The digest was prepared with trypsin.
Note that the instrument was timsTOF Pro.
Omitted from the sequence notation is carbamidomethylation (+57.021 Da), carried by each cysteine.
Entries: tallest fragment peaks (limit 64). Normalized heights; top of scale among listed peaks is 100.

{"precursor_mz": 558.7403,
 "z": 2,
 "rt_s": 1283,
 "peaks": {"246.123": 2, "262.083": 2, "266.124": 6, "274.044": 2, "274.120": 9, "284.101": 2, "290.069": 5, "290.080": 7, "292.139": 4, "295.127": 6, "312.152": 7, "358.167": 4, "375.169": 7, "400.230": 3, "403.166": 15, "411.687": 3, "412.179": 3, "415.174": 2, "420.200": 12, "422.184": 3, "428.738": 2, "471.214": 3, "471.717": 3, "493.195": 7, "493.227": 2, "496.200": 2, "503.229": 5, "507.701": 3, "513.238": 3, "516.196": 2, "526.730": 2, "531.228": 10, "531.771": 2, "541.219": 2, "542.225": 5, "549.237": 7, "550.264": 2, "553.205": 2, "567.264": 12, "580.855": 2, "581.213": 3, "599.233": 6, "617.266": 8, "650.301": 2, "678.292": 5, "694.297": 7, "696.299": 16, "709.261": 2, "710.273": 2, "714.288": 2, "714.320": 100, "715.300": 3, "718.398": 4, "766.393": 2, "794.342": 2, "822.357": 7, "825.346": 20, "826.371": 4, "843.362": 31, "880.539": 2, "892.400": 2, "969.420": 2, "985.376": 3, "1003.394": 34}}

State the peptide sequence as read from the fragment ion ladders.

The neutral mass calculated from the precursor m/z 558.7403 and charge 2+ is 1115.466 Da.

With water plus a proton (19.018) as the starting point, the y ladder from the C-terminus reads:
y2 295.127: +276.109 = possibly E + F (order not shown)
y? 617.266: +322.139 = residues not identified by this step
y? 714.320: +97.054 = P
y? 843.362: +129.042 = E
y? 1003.394: +160.032 = C(+57.02)
Gap between the last y ion and the whole peptide (MH+): 113.08 = L/I

Stepping through the b ions from the N-terminus, beginning from a proton (1.007):
b2 274.120: +273.113 = possibly C(+57.02) + L/I, or S + W (order not shown)
b3 403.166: +129.046 = E
b? 694.297: +291.131 = possibly Q + Y (order not shown)
b? 822.357: +128.060 = Q
b? 969.420: +147.063 = F
Spacing between the final b ion and MH+ minus water: 129.04 = E

Between the cleavages of b 694.297 and y 617.266, by the precursor mass: 194.08 = possibly G + H (order not shown)

From these steps alone: LCEP[gap 194.08]QFE. I and L are not distinguished.

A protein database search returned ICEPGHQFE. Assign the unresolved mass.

GH accounts for the 194.08 gap (calc. 194.080).
Calculated mass 1115.471 Da; observed 1115.466 Da.

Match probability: 99%
Interpreted peaks: 246.123 = a2, 262.083 = int. CE-CO, 266.124 = int. HQ, 274.120 = b2, 290.080 = int. CE, 292.139 = int. PGH, 295.127 = y2, 375.169 = a3, 403.166 = b3, 411.687 = b7++, 420.200 = int. PGHQ, 422.184 = y7++, 493.195 = y8-H2O++, 567.264 = int. PGHQF, 617.266 = y5, 694.297 = b6, 696.299 = y6-H2O, 714.320 = y6, 822.357 = b7, 825.346 = y7-H2O, 843.362 = y7, 969.420 = b8, 985.376 = y8-H2O, 1003.394 = y8